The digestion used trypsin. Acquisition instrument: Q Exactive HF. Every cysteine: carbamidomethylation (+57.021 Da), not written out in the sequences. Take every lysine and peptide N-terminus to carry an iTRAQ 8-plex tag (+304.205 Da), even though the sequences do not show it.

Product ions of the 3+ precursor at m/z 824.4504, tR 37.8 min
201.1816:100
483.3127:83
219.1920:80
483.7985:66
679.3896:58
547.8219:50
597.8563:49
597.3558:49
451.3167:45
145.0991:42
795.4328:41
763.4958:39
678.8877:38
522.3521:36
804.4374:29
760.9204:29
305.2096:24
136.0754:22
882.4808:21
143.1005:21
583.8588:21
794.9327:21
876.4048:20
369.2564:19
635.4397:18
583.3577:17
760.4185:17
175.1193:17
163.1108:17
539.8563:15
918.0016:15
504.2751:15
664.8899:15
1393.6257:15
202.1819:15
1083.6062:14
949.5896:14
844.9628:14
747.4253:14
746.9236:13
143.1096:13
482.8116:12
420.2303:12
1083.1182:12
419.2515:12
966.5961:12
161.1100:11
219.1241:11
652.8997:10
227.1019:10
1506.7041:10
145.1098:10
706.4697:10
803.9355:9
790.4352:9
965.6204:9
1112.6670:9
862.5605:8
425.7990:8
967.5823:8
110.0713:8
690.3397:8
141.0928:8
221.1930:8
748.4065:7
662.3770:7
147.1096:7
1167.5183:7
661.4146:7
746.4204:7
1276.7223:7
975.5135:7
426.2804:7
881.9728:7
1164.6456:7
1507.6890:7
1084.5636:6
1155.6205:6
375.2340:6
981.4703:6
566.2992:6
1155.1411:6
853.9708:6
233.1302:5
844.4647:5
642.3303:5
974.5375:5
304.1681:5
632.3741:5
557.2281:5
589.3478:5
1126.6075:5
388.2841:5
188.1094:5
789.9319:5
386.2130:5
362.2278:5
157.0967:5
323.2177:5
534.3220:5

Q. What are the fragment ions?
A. 483.3127 b3^2; 305.2096 whole tag; 136.0754 imm Y; 882.4808 b10-18^2; 876.4048 y8; 369.2564 b1^2; 175.1193 y1; 539.8563 b4^2; 918.0016 b11-18^2; 504.2751 y4; 1393.6257 y12; 652.8997 b6^2; 1506.7041 y13; 965.6204 b3; 425.7990 b2^2; 690.3397 y6; 1167.5183 y10; 975.5135 b12-18^2; 375.2340 y3

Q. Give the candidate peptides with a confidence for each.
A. KIDLPEYQGEADEISR (prob. 0.99)

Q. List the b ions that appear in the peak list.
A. b1, b2, b3, b4 and b6.

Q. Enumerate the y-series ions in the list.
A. y1, y3, y4, y6, y8, y10, y12 and y13.

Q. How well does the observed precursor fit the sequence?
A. Theoretical m/z = 824.4461, thus error = +5.2 ppm.